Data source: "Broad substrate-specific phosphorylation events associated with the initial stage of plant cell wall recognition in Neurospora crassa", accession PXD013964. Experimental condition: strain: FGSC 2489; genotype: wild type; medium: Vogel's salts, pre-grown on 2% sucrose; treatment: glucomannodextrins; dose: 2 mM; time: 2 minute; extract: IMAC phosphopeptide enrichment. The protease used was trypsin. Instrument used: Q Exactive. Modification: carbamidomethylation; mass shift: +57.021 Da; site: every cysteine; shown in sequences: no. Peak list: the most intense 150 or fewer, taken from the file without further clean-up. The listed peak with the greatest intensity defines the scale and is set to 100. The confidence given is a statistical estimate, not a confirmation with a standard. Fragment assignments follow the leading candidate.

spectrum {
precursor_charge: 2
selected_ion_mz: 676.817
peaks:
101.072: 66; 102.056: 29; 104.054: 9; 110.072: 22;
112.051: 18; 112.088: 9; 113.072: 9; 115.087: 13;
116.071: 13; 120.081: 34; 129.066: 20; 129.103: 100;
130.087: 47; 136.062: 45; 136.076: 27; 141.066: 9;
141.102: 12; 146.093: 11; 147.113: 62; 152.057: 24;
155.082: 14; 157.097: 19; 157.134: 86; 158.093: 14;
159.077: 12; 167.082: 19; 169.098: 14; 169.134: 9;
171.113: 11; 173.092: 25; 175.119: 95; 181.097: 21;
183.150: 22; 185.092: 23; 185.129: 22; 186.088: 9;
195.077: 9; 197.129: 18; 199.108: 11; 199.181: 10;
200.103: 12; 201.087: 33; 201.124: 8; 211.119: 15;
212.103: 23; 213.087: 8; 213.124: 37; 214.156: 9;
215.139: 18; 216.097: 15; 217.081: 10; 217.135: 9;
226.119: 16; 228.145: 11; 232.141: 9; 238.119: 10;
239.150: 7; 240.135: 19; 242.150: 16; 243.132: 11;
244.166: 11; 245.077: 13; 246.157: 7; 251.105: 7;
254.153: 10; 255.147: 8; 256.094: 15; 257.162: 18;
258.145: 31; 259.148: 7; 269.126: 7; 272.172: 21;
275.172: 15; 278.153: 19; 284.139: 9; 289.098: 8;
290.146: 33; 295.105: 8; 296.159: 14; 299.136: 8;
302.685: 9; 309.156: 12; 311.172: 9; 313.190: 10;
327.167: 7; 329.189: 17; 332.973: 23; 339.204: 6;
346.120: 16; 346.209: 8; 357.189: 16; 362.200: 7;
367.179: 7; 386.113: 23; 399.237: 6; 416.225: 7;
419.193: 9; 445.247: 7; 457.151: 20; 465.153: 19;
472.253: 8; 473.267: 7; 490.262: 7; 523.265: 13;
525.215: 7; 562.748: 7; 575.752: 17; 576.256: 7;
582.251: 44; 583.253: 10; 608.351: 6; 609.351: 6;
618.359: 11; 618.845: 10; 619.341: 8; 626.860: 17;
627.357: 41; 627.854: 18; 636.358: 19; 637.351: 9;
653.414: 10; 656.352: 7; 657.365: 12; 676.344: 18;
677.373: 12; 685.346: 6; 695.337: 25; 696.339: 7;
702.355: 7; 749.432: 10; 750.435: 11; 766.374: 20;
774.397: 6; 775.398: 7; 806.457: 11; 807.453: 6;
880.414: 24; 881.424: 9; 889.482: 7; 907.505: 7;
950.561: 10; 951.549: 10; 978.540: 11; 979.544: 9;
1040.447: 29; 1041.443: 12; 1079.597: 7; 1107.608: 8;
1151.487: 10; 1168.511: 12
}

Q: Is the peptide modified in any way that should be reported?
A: No.

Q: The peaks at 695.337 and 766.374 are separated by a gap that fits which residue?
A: The difference is 71.037, which corresponds to alanine (A), residue mass 71.037.

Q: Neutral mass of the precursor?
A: Applying (m/z − 1.00728) × 2 yields 1351.619 Da.

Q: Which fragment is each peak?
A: 101.072 imm(Q), 102.056 imm(E), 112.088 imm(R-17), 136.076 imm(Y), 157.134 a2, 158.093 y1-17, 175.119 y1, 185.129 b2, 290.146 y2, 296.159 b3-17, 313.190 b3, 346.120 internal-CNA, 419.193 y3, 575.752 y9-18^2, 576.256 y9-18^2 iso1, 582.251 y4, 583.253 y4 iso1, 695.337 y5, 696.339 y5 iso1, 766.374 y6, 880.414 y7, 881.424 y7 iso1, 1040.447 y8, 1041.443 y8 iso1, 1151.487 y9-17, 1168.511 y9

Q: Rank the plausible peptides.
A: AIQCNAIYEDR
Certainty: very strong, 99%

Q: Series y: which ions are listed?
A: y1, y2, y3, y4, y5, y6, y7, y8 and y9.